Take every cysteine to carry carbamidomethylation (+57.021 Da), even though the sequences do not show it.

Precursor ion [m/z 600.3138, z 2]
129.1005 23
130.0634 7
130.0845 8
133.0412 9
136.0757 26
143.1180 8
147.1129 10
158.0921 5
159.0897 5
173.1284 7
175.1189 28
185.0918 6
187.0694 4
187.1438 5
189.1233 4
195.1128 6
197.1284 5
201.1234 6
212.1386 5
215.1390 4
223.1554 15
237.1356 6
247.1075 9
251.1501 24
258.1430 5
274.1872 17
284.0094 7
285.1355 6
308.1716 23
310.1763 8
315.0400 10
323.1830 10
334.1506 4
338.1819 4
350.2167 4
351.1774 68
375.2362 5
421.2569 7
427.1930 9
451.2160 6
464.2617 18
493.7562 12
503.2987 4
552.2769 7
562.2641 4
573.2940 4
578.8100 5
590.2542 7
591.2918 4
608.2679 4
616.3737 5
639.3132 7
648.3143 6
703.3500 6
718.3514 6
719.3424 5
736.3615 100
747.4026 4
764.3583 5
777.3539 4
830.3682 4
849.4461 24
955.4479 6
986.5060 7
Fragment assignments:
  129.1005 y1-H2O
  130.0845 y1-NH3
  136.0757 Imm-Y
  147.1129 y1
  185.0918 int. PS
  223.1554 int. HL-CO
  237.1356 int. VH
  251.1501 int. HL
  310.1763 y2
  323.1830 a3
  350.2167 int. VHL
  351.1774 b3
  427.1930 int. PSGGQ
  464.2617 b4
  493.7562 y9(2+)
  552.2769 y5
  590.2542 int. PSGGQY
  639.3132 y6
  718.3514 y7-H2O
  719.3424 y7-NH3
  736.3615 y7
  849.4461 y8
  986.5060 y9
Best match: [+43.0058]-AVHLPSGGQYK (confidence 85%) / none of these (confidence 15%)
PTMs: carbamylation on the N-terminus; Formula: C53H82N16O16; Mass error: +3.0 ppm; Explained intensity: 60%; Bond coverage: 7 of 10

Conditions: The analysed material came from Homo sapiens. Protease for the digest: trypsin. Mass spectrometer Q Exactive, fragmentation HCD.